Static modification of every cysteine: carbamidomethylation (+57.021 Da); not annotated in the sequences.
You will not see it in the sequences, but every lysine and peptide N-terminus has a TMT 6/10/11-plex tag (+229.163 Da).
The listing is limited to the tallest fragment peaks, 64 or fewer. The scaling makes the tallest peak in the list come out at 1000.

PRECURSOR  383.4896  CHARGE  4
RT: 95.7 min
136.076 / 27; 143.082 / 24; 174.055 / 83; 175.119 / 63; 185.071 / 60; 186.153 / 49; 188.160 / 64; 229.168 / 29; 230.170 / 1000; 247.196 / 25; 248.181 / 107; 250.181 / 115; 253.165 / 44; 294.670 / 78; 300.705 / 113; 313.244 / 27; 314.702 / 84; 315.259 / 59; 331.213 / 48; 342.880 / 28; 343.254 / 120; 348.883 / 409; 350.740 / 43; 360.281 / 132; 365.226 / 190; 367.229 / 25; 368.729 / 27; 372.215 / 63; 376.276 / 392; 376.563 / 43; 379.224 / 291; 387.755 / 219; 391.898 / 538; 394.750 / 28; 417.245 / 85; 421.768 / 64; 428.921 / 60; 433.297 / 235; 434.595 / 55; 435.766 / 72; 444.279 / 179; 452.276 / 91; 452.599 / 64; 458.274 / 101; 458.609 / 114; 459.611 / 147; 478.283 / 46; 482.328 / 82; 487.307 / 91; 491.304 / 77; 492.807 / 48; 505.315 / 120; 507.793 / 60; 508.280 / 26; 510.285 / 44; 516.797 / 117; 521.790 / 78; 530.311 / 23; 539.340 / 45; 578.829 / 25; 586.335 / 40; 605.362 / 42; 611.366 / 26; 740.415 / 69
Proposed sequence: LREELREK
Confidence: high, 99%
Chemical formula: C61[13C]8H121N17[15N]2O19
Error: -0.1 ppm
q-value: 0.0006
Protein: THAP domain-containing protein 11 (THAP11, Q96EK4)
Measured neutral mass: 1529.929 Da
Order not fixed by the main ion series: none
Peak labels:
tag ion: 230.170
b2++: 250.181
y2++: 253.165
b3++: 314.702
a1+: 315.259
y3++: 331.213
b6+++: 342.880
b1+: 343.254
y1+: 376.276
b4++: 379.224
y4++: 387.755
b5++: 435.766
y5++: 452.276
b2-NH3+: 482.328
y2-H2O+: 487.307
y2+: 505.315
y6-H2O++: 507.793
y6-NH3++: 508.280
y6++: 516.797
y7-NH3++: 586.335
b3-NH3+: 611.366
b4-NH3+: 740.415

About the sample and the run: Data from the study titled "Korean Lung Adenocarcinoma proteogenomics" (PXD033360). Sample: Homo sapiens. Cleaved with trypsin. The mass spectrometer used was Q Exactive, with HCD as the fragmentation method.